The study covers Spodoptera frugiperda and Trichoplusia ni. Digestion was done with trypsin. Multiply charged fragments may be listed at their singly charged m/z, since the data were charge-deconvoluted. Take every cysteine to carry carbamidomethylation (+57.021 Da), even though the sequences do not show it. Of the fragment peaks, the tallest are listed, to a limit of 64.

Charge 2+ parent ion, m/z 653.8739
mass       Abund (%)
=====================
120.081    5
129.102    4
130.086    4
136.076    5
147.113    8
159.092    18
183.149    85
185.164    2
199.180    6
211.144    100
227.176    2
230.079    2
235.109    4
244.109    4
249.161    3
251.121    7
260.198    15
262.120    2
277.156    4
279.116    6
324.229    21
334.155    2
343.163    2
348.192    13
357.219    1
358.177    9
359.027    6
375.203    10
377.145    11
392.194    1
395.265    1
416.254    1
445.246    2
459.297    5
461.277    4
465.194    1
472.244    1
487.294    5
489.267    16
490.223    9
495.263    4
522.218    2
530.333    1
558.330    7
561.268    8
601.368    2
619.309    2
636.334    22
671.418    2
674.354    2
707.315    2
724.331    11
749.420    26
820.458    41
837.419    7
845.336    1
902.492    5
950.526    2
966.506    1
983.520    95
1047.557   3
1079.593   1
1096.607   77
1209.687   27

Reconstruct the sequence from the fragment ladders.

The precursor m/z of 653.8739 at charge 2+ translates to a neutral mass of 1305.733 Da.

The y ions, taken from the C-terminus, build up from water plus a proton (19.018):
y1 147.113: +128.095 = K
y2 260.198: +113.085 = L/I
y4 489.267: +229.069 = tentatively D + N, order unknown
y5 636.334: +147.067 = F
y6 749.420: +113.086 = L/I
y7 820.458: +71.038 = A
y8 983.520: +163.062 = Y
y9 1096.607: +113.087 = L/I
y10 1209.687: +113.080 = L/I
The whole peptide (MH+) lies 97.05 above the last y ion, matching P

b ladder as read from the N-terminus, with a proton (1.007) as the base:
b2 211.144: +210.137 = tentatively L/I + P, order unknown
b3 324.229: +113.085 = L/I
b4 487.294: +163.065 = Y
b5 558.330: +71.036 = A
b6 671.418: +113.088 = L/I
b ion 1047.557: +376.139 = residues not identified by this step
How far from the last b ion to MH+ minus water? 241.17 = tentatively K + L/I, order unknown

Together the steps give PLLYALF{229.069}LK, with each open stretch written as its mass. I and L are not distinguished.

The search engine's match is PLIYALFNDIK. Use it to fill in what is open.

229.069 Da is ND, whose residues add up to 229.070.
Peptide mass: 1305.733 Da (calculated).

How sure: confident, 99%
Labelled peaks: b2 at 211.144, y8 at 983.520, a2 at 183.149, y9 at 1096.607, y7 at 820.458, y10 at 1209.687, y6 at 749.420, y5 at 636.334, b3 at 324.229, y4 at 489.267, y2 at 260.198, int. IYA at 348.192, int. FND at 377.145, int. LFN at 375.203, y1 at 147.113, b5 at 558.330, int. LI-CO at 199.180, b4 at 487.294, a4 at 459.297, imm(Y) at 136.076, imm(F) at 120.081, y1-H2O at 129.102, int. IY at 277.156, int. YALF at 495.263, int. LIYA at 461.277, int. YA at 235.109, y1-NH3 at 130.086, int. IY-CO at 249.161, b9 at 1047.557, int. LI at 227.176, b6 at 671.418, y5-NH3 at 619.309, int. NDI at 343.163, int. FN at 262.120, int. ND at 230.079, a5 at 530.333, y4-NH3 at 472.244